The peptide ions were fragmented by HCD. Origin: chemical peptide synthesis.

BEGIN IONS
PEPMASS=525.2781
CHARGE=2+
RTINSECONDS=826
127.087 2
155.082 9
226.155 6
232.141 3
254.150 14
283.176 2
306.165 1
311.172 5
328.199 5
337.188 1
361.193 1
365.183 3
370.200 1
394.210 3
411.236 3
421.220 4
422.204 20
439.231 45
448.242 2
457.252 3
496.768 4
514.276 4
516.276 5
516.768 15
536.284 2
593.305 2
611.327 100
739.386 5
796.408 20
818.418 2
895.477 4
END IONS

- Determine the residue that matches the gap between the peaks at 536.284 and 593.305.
  Taking the difference yields 57.021, in agreement with glycine (G), residue mass 57.021.

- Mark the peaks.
  * 232.14 = y2
* 457.25 = y4
* 514.28 = y5
* 611.33 = y6
* 306.17 = y6 2+
* 739.39 = y7
* 370.20 = y7 2+
* 796.41 = y8
* 895.48 = y9
* 448.24 = y9 2+
* 496.77 = y10 2+
* 155.08 = b2
* 254.15 = b3
* 311.17 = b4
* 439.23 = b5
* 536.28 = b6
* 593.31 = b7
* 818.42 = b9
* 421.22 = b5-H2O
* 422.20 = b5-NH3
* 127.09 = a2
* 226.16 = a3
* 283.18 = a4
* 411.24 = a5
* 516.28 = prec-H2O 2+
* 516.77 = prec-NH3 2+

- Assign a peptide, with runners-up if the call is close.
  GPVGQPGPQGR (99%)

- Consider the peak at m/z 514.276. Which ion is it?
  Peak at m/z 514.276, assigned y5: the last 5 residues (GPQGR), charge 1+.

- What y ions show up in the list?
  y2, y4, y5, y6, y7, y8, y9 and y10.

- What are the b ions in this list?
  b2, b3, b4, b5, b6, b7 and b9.